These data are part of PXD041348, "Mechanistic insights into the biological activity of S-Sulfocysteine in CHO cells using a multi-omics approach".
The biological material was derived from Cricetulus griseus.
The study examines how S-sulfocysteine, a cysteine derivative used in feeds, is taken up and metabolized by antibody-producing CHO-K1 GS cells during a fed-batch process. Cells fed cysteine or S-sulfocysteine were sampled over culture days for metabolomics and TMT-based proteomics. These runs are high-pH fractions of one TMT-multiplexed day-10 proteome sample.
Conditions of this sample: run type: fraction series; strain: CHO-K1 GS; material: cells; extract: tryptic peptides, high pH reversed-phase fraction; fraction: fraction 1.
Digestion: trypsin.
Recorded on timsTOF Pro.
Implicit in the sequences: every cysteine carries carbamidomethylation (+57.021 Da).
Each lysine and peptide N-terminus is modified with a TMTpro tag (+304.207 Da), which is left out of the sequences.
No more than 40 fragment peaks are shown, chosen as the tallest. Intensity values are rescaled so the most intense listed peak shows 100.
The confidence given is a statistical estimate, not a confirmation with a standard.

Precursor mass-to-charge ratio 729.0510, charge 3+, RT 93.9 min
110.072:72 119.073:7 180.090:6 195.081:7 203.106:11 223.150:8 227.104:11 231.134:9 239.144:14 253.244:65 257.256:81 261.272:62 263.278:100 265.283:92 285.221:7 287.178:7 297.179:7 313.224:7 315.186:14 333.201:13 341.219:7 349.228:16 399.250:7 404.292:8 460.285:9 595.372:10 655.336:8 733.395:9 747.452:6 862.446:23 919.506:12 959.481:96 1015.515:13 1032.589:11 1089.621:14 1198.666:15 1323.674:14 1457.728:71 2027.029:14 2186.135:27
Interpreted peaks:
| m/z | ion |
|---|---|
| 959.481 | y9 |
| 110.072 | imm H |
| 1323.674 | y13 |
| 1089.621 | b8 |
| 919.506 | b6 |
| 1032.589 | b7 |
| 733.395 | y7 |
| 460.285 | y4 |
| 747.452 | b4 |
Candidates:
#1 VLTEDGLGHPETGDAITR (strong)
Calculated monoisotopic mass: 2184.1347 Da | Matched intensity: 25% | Cleavages seen: 8 of 17 | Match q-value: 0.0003 | Observed mass: 2184.131 Da | Residues the ladder does not order: V1-E4, P10-E11, T12-D14, A15-R18